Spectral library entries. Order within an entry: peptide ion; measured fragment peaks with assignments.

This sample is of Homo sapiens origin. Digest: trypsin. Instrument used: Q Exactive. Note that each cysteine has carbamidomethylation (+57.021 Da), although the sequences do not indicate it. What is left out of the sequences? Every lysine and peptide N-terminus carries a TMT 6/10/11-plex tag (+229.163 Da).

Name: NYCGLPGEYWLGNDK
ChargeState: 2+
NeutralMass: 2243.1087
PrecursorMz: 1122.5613
mz: [101.100, 132.142, 136.076, 155.082, 159.092, 159.127, 173.143, 175.157, 176.160, 178.252, 186.153, 188.160, 218.150, 230.170, 247.197, 256.129, 272.176, 273.213, 284.124, 290.114, 299.191, 300.170, 316.218, 322.155, 331.136, 331.246, 344.213, 345.189, 350.131, 350.152, 376.276, 381.123, 401.182, 419.193, 435.112, 447.188, 479.282, 491.303, 504.241, 507.276, 524.305, 576.297, 589.275, 605.271, 605.345, 633.267, 633.320, 639.312, 662.367, 667.308, 696.334, 707.302, 724.329, 746.350, 775.451, 792.390, 809.418, 820.392, 837.412, 961.529, 991.487, 1092.536, 1120.532, 1407.703]
intensity: [3, 11, 6, 8, 7, 2, 2, 3, 11, 4, 3, 15, 2, 100, 2, 3, 2, 3, 20, 3, 2, 1, 15, 3, 2, 2, 47, 2, 1, 3, 38, 1, 2, 6, 2, 11, 19, 7, 2, 19, 1, 5, 1, 6, 4, 2, 5, 16, 17, 26, 9, 4, 40, 2, 10, 4, 26, 2, 14, 4, 2, 2, 3, 2]
ion: [null, null, "Imm-Y", "internal-PG", "Imm-W", null, null, null, null, null, null, null, null, "cleaved tag", null, null, "internal-WL-CO", null, "internal-PGE", null, null, "internal-WL", "a1", "internal-YW-CO", null, null, "b1", null, null, "internal-YW", "y1", "internal-YCG", null, null, null, "internal-PGEY", "a2", "y2", null, "b2", null, null, null, null, "y3", "internal-PGEYW", null, "a3", "y4", "b3", "a4", "b4-NH3", "b4", "internal-PGEYWL", "y5", null, "a5", "b5-NH3", "b5", "y6", "b7", "a8", "b8", "y10"]
Est. probability: 99%

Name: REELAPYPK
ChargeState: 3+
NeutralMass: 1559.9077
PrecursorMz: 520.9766
mz: [102.055, 110.071, 116.071, 120.081, 136.076, 176.160, 188.160, 193.639, 221.160, 229.167, 230.170, 233.129, 248.181, 261.124, 265.155, 280.111, 313.244, 315.203, 318.213, 344.250, 376.276, 378.732, 386.261, 405.738, 462.771, 472.326, 473.329, 484.326, 487.319, 491.304, 493.334, 498.288, 504.300, 504.335, 515.314, 599.333, 616.362, 626.338, 627.330, 636.391, 644.357, 661.382, 712.417, 729.446, 733.447, 740.414, 756.451, 757.441, 783.455, 800.483, 804.480, 811.451, 828.478, 881.541, 897.536, 925.531, 973.537, 1040.618, 1043.571, 1060.599, 1088.593, 1203.661, 1246.661, 1402.793]
intensity: [1, 7, 2, 1, 5, 2, 1, 2, 1, 2, 37, 15, 3, 3, 2, 2, 2, 3, 4, 3, 29, 5, 29, 1, 1, 5, 100, 1, 8, 2, 2, 4, 2, 2, 6, 2, 22, 2, 13, 9, 54, 2, 2, 18, 10, 9, 2, 23, 2, 32, 2, 10, 39, 3, 3, 21, 2, 4, 2, 21, 8, 3, 1, 3]
ion: ["Imm-E", null, null, null, "Imm-Y", null, null, "b1++", null, null, "cleaved tag", "internal-PY-CO", null, "internal-PY", null, null, null, null, null, null, "y1", null, null, "b5-H2O++", null, null, "y2", null, "a2", null, null, "b2-NH3", null, null, "b2", null, "a3", null, "b3-NH3", "y3", "b3", null, null, "a4", "y4", "b4-NH3", null, "b4", null, "a5", "y5", "b5-NH3", "b5", null, "a6", "b6", null, null, null, "a7", "b7", null, null, null]
Est. probability: 99%

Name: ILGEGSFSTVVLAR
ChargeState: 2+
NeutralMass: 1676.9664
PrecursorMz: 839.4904
mz: [110.071, 120.081, 136.076, 144.117, 158.086, 169.091, 173.143, 175.119, 176.153, 177.096, 177.307, 178.247, 186.151, 188.160, 211.144, 229.130, 230.171, 248.181, 270.110, 290.188, 293.424, 305.182, 315.260, 342.201, 343.255, 356.694, 359.215, 367.229, 376.277, 442.324, 456.339, 471.314, 489.362, 508.353, 527.206, 571.365, 621.348, 627.263, 642.402, 647.321, 650.761, 657.344, 692.398, 699.424, 744.380, 758.457, 768.451, 786.463, 817.483, 852.544, 905.533, 910.142, 933.526, 1000.618, 1020.558, 1036.584, 1103.598, 1121.615, 1222.650, 1335.742, 1505.835, 1520.853, 1522.867, 1531.902]
intensity: [22, 20, 8, 4, 4, 3, 5, 16, 4, 2, 2, 33, 5, 7, 4, 3, 100, 11, 3, 3, 3, 2, 22, 3, 26, 3, 3, 3, 15, 6, 6, 3, 3, 3, 4, 5, 3, 3, 5, 4, 3, 4, 4, 5, 3, 3, 5, 8, 3, 3, 3, 3, 6, 3, 4, 8, 5, 6, 5, 9, 3, 7, 12, 3]
ion: [null, "Imm-F", null, null, null, null, null, "y1", null, null, null, null, null, null, null, "y2-NH3", "cleaved tag", null, null, null, null, null, "a1", null, "b1", null, null, null, null, null, "b2", null, null, null, null, null, null, null, "b4", null, null, null, null, "b5", null, null, "b6-H2O", "b6", null, null, "a7", null, "b7", null, "b8", "y10", "b9-H2O", "b9", "y12", "y13", null, null, null, null]
Est. probability: 99%